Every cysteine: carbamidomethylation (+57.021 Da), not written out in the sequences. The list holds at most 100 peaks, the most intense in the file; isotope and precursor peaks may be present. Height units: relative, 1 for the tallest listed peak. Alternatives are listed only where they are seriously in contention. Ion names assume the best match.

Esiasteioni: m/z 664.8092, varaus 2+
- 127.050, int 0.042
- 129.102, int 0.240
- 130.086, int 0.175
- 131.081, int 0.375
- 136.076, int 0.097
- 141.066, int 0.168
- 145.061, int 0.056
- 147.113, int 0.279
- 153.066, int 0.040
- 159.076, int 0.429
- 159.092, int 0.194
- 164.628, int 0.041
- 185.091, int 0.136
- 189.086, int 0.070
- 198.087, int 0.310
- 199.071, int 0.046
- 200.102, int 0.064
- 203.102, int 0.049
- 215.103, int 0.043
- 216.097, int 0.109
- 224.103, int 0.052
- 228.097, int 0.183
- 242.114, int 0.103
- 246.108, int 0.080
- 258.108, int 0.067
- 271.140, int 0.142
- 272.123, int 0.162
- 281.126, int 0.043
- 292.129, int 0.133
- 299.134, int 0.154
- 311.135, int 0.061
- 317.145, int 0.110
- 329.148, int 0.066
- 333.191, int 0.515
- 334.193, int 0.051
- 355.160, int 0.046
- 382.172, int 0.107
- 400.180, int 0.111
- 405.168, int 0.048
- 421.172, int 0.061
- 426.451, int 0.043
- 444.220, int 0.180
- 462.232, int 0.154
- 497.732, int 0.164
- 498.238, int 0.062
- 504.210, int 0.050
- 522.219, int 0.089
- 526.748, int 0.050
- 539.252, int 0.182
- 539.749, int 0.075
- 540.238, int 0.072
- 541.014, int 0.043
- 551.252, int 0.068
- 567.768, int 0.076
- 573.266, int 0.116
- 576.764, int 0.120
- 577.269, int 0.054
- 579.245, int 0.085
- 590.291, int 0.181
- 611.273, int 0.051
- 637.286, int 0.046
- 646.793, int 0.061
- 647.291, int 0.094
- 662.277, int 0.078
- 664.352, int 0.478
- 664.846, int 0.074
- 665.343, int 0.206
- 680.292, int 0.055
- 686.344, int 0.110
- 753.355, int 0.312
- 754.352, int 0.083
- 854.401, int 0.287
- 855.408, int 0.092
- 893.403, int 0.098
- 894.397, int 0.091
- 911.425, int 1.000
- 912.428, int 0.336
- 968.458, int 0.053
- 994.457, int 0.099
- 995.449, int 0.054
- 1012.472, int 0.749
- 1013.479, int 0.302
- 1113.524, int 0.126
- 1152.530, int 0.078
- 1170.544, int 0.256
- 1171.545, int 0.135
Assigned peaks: 147.113 y1 +K, 333.191 y2 +W, 462.232 y3 +E, 590.291 y4 +Q, 753.355 y5 +Y, 854.401 y6 +T, 911.425 y7 +G, 1012.472 y8 +T, 1113.524 y9 +T, 1170.544 y10 +G, 159.076 b2 +AS, 216.097 b3 +G, 317.145 b4 +T, 129.102 y1-H2O, 130.086 y1-NH3, 444.220 y3-H2O, 573.266 y4-NH3, 994.457 y8-H2O, 497.732 y8-H2O++, 1152.530 y10-H2O, 576.764 y10-H2O++, 141.066 b2-H2O, 198.087 b3-H2O, 299.134 b4-H2O, 400.180 b5-H2O, 131.081 a2, 127.050 SG-H2O internal, 145.061 SG internal, 185.091 TT-H2O internal, 203.102 TT internal, 228.097 SGT-H2O internal, 246.108 SGT internal, 258.108 QE internal, 292.129 YQ internal, 421.172 YQE internal, 522.219 TYQE internal, 136.076 immonium Y, 159.092 immonium W, 334.193 y2 isotope, 577.269 y10-H2O++ isotope, 754.352 y5 isotope, 855.408 y6 isotope, 912.428 y7 isotope, 1013.479 y8 isotope, 1171.545 y10 isotope
Peptide call: ASGTTGTYQEWK (0.99)
PTMs: none
Chemical formula: C58H85N15O21
Bond coverage: 10 of 11
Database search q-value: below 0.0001
Specificity: one end was not made by the enzyme
Stretches of unproven order: A1-S2

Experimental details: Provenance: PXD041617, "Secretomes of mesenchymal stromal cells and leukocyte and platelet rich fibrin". Biological source: Homo sapiens. Sample conditions: material: L-PRF conditioned medium; extract: conditioned medium, 3 kDa ultrafiltration. Enzyme used for proteolysis: trypsin. Tandem mass spectra were obtained on LTQ Orbitrap Elite by means of HCD fragmentation.